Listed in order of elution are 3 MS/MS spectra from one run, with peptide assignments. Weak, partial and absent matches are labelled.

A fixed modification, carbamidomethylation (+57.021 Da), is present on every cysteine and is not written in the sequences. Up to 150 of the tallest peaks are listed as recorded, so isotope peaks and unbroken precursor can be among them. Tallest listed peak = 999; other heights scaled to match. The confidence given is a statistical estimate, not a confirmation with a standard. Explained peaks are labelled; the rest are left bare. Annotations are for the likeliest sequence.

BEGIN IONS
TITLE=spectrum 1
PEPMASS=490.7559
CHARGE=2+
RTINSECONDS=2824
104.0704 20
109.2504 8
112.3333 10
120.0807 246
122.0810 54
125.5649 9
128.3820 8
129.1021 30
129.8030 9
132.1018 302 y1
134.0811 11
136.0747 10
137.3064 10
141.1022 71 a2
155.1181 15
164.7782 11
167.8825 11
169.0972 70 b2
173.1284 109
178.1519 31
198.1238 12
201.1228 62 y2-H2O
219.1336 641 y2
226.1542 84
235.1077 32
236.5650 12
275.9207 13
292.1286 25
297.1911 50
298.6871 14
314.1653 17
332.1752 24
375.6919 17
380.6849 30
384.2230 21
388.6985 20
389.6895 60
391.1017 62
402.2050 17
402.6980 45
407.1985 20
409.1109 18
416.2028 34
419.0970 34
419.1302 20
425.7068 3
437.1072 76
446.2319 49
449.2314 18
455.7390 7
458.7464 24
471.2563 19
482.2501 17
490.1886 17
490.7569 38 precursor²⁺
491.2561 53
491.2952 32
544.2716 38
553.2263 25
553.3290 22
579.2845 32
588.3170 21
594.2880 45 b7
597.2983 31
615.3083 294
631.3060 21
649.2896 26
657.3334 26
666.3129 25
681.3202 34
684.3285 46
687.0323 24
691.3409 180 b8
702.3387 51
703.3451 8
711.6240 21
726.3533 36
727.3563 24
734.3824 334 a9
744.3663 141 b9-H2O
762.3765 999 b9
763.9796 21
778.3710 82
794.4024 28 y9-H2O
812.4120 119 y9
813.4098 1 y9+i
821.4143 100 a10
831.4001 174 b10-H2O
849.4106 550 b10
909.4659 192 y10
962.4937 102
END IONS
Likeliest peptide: APDAAPAPASI
P(correct): 0.90

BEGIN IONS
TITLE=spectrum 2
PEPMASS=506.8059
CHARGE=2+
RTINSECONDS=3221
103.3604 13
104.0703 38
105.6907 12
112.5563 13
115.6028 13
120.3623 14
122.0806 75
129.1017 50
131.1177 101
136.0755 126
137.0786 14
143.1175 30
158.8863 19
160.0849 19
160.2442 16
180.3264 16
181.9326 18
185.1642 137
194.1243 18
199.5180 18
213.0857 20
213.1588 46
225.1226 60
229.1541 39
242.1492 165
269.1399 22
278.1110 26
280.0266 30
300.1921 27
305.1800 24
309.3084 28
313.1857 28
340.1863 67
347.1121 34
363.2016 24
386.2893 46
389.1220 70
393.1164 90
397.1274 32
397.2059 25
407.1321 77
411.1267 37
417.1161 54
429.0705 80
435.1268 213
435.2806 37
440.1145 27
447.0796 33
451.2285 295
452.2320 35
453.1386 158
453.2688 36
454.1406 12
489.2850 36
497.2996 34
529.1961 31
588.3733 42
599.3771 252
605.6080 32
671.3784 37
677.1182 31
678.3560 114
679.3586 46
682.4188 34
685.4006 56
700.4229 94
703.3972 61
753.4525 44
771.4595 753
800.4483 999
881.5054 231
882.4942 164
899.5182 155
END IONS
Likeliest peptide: none found

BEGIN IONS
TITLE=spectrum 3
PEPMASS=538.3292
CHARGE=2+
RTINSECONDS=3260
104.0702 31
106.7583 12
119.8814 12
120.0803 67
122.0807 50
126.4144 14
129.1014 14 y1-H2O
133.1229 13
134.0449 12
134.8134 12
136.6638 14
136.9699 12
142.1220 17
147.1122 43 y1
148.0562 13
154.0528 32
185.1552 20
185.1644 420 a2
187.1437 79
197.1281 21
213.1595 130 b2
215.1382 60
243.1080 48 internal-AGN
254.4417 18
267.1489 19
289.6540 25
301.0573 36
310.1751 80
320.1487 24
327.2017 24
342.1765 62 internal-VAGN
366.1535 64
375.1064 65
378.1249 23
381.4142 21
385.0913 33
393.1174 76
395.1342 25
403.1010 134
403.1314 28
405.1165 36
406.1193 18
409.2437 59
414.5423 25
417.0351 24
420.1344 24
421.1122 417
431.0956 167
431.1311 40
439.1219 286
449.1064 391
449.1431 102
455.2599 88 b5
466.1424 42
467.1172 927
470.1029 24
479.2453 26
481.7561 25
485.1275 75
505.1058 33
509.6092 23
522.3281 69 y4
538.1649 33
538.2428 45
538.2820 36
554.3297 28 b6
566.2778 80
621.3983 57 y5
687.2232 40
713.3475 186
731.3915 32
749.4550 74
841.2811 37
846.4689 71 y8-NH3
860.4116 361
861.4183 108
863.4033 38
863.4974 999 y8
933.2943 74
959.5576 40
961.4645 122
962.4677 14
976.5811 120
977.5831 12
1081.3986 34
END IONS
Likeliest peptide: LVAGNVYIVK
P(correct): 0.75
Alternatives: something unlisted (0.25)

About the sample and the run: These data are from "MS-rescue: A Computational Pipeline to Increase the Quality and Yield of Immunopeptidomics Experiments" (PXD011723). organism=Homo sapiens. Experimental condition: strain: Jurkat; material: cells; health: T-cell acute lymphoblastic leukemia; treatment: lysis with Triton X-100; dose: 0.113% (w/v); detergent concentration: high relative to critical micelle concentration; extract: HLA class I immunoprecipitation (W6/32); fraction: pooled even fractions. The peptides went into the measurement without being digested by a protease. The spectra were recorded on Orbitrap Fusion Lumos.